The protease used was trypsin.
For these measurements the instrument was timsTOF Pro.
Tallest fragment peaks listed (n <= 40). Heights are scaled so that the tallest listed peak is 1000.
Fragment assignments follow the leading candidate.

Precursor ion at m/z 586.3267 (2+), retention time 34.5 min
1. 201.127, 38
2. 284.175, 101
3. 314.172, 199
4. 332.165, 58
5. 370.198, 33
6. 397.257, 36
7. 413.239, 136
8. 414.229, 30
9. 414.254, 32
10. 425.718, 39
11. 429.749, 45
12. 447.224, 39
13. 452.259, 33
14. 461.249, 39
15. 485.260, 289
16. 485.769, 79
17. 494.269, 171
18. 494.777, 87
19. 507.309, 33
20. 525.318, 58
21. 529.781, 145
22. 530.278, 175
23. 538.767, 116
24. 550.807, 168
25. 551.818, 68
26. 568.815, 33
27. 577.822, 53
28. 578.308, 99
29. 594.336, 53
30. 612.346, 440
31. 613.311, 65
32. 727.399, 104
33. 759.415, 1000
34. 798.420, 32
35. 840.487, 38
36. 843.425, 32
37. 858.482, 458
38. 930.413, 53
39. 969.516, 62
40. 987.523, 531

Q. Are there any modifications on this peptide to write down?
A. No modification to report.

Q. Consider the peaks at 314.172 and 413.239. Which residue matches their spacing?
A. A residue mass of 99.068, that of valine (V), matches the observed gap of 99.067.

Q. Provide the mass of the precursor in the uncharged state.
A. The m/z less the proton mass (1.00728), all multiplied by 2, is 1170.639 Da.

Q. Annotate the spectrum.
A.
759.415	y6
987.523	y8
858.482	y7
612.346	y5
485.260	y8-H2O^2
314.172	b3
494.269	y8^2
550.807	y9^2
413.239	b4
284.175	y2
969.516	y8-H2O
525.318	y4
577.822	precursor-NH3^2
594.336	y5-H2O
429.749	y7^2
840.487	y7-H2O
397.257	y3

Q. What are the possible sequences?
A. ALEVFSQIHK
Estimated confidence: 0.99